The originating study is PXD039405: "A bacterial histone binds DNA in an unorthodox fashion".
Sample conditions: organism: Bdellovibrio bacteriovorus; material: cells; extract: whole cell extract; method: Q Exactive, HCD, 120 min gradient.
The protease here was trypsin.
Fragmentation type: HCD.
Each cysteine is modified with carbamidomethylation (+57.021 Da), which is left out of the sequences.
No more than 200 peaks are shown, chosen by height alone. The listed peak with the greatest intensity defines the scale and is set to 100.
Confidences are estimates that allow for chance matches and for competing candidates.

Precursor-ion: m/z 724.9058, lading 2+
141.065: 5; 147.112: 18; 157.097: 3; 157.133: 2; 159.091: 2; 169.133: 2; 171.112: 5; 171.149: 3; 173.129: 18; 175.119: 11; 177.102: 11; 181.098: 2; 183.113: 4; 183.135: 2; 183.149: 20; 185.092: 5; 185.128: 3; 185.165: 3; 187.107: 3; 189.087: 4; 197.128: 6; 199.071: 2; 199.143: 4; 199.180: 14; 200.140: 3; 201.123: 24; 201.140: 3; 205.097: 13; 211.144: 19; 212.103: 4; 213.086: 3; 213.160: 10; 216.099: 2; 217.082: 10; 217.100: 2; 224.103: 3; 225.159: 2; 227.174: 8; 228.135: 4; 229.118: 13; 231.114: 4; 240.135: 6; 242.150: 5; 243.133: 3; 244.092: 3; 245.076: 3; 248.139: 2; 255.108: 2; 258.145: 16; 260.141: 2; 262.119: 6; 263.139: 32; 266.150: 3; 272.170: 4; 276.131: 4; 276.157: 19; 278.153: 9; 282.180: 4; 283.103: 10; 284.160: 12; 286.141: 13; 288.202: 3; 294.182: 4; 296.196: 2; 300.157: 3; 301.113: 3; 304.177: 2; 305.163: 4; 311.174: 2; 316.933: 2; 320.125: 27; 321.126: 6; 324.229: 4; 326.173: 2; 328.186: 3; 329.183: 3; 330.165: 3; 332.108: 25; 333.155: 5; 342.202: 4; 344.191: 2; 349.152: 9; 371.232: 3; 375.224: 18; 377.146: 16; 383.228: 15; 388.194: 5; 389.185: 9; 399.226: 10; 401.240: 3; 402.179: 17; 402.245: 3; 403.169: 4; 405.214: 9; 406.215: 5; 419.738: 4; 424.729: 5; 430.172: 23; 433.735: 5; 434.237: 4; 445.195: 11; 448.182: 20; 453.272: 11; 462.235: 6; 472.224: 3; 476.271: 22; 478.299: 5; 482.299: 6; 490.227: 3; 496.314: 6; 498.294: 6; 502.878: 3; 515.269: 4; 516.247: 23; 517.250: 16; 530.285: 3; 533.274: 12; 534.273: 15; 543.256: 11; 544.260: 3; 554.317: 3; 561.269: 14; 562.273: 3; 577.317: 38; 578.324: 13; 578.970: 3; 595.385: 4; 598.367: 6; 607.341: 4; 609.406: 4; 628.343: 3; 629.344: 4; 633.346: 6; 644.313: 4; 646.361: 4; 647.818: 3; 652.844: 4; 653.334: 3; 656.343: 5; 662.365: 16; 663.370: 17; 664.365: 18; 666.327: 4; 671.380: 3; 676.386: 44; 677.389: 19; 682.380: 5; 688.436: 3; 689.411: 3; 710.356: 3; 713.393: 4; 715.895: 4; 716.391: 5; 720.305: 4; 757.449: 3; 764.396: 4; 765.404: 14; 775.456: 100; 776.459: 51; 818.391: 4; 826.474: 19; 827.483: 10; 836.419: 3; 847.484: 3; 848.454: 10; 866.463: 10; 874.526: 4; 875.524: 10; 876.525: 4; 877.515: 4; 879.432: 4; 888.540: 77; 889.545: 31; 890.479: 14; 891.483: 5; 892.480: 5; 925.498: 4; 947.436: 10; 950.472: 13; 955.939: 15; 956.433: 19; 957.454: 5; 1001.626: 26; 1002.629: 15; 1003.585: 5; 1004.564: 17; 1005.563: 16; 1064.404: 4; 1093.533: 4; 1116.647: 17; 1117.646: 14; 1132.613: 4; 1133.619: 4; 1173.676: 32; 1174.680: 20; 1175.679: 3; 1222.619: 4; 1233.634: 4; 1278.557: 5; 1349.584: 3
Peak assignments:
- 147.112: y(1) +K
- 276.157: y(2) +E
- 375.224: y(3) +V
- 476.271: y(4) +T
- 577.317: y(5) +T
- 676.386: y(6) +V
- 775.456: y(7) +V
- 888.540: y(8) +I
- 1001.626: y(9) +L
- 1116.647: y(10) +D
- 1173.676: y(11) +G
- 276.131: b(3) +AGF
- 333.155: b(4) +G
- 448.182: b(5) +D
- 561.269: b(6) +L
- 258.145: y(2)-H2O
- 757.449: y(7)-H2O
- 430.172: b(5)-H2O
- 543.256: b(6)-H2O
- 656.343: b(7)-H2O
- 248.139: a(3)
- 305.163: a(4)
- 533.274: a(6)
- 715.895: precursor-H2O^2+
- 716.391: precursor-NH3^2+
- 262.119: int. GFG
- 286.141: int. GDL
- 320.125: int. FGD
- 330.165: int. TVE
- 342.202: int. DLI
- 377.146: int. GFGD
- 399.226: int. GDLI
- 401.240: int. VVTT
- 321.126: int. FGD iso1
- 544.260: b(6)-H2O iso1
- 562.273: b(6) iso1
- 578.324: y(5) iso1
- 677.389: y(6) iso1
- 776.459: y(7) iso1
- 889.545: y(8) iso1
- 1002.629: y(9) iso1
- 1117.646: y(10) iso1
- 1174.680: y(11) iso1
- 1175.679: y(11) iso2
Suggested sequence: AGFGDLIVVTTVEK
Estimated confidence: 0.99
Alternative assignments: none
Theoretical neutral mass: 1447.7922 Da
Mass error: +3.3 ppm
Bonds covered: 11 of 13
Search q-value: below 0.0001
Order taken from the database: A1-F3